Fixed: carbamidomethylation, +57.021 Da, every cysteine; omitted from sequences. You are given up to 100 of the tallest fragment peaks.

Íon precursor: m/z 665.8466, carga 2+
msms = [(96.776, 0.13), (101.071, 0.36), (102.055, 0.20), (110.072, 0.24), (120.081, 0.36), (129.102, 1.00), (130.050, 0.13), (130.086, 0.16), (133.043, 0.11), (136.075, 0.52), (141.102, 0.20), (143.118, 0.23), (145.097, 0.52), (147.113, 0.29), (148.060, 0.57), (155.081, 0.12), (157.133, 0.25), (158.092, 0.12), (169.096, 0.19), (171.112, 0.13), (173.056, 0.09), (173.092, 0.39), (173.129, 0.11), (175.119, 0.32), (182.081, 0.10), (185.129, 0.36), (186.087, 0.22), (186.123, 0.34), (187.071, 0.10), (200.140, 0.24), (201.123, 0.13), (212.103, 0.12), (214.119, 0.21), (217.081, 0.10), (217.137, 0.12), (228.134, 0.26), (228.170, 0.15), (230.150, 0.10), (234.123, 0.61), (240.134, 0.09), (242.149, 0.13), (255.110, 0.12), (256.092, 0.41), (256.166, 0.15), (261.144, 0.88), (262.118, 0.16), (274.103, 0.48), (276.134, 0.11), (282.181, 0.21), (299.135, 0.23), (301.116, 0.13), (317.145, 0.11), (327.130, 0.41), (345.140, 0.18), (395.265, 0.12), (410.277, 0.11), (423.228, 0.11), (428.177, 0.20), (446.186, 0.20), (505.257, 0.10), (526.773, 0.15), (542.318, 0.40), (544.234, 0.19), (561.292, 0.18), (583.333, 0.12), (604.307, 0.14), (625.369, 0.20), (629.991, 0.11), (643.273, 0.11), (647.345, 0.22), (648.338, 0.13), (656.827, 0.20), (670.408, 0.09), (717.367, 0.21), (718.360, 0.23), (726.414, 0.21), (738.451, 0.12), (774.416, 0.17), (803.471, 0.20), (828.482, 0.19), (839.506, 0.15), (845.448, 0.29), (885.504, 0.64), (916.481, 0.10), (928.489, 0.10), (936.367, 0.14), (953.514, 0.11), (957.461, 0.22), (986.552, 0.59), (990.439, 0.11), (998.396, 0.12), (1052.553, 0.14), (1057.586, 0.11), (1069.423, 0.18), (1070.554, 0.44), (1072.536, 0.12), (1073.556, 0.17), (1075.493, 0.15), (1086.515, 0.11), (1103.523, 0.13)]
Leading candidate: GDTATGGTKPAILE
Posterior probability: 99%
Alternative assignments: none
Modifications: none | Calculated monoisotopic mass: 1329.6776 Da | Error: +0.8 ppm | Explained intensity: 33% | Bond coverage: 10 of 13 | Precursor neutral mass: 1329.679 Da | Cleavage: one end was not made by the enzyme | Residues the ladder does not order: G1-D2, G7-T8, P10-A11
Marked peaks: y1+ at 148.060 | y2+ at 261.144 | y5+ at 542.318 | y6+ at 670.408 | y8+ at 828.482 | y9+ at 885.504 | y10+ at 986.552 | y11+ at 1057.586 | b2+ at 173.056 | b3+ at 274.103 | b4+ at 345.140 | b5+ at 446.186 | b11+ at 957.461 | b12+ at 1070.554 | y1-H2O+ at 130.050 | b3-H2O+ at 256.092 | b4-H2O+ at 327.130 | b5-H2O+ at 428.177 | b8-H2O+ at 643.273 | b12-H2O++ at 526.773 | a4+ at 317.145 | int PAI at 282.181 | int PAIL at 395.265 | int KPAI at 410.277 | E immonium at 102.055

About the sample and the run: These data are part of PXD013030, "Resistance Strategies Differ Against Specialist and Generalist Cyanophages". Sample details: organism: Synechococcus; treatment: cyanophage infection. Digestion of the proteins employed trypsin. Fragmentation was carried out by HCD, with Q Exactive as the instrument.